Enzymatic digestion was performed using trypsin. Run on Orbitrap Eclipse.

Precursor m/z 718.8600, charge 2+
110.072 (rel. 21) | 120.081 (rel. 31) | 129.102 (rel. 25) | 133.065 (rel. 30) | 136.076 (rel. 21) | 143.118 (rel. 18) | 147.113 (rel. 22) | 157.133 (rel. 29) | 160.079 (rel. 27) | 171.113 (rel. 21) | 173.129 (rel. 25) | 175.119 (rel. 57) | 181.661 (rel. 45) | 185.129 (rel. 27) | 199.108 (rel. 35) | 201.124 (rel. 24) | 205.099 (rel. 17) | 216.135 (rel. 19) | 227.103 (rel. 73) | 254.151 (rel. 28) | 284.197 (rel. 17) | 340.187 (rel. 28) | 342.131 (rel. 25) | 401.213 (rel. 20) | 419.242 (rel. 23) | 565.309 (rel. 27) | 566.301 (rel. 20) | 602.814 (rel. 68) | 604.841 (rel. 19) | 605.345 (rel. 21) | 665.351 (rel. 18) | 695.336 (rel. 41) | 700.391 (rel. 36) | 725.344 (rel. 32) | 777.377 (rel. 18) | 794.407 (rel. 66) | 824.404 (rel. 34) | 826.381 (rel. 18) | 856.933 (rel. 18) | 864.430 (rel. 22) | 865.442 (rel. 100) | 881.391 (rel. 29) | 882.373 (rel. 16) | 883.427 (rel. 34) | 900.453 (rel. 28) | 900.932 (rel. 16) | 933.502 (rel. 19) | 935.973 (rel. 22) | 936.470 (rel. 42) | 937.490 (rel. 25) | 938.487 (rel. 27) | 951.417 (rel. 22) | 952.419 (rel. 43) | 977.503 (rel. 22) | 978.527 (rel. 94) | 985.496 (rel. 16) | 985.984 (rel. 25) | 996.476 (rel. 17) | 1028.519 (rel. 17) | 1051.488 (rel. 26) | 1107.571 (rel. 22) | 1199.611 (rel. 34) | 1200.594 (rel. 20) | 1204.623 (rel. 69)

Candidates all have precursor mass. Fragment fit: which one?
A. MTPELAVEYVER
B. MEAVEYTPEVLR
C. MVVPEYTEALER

It is A, MTPELAVEYVER.

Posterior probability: 0.99
Marked peaks:
mz,ion
865.442,y7
978.527,y8
1204.623,y10
602.814,y10^2
794.407,y6
175.119,y1
695.336,y5
340.187,internal PEL
1107.571,y9
136.076,imm(Y)
777.377,y6-NH3
284.197,internal LAV
205.099,a2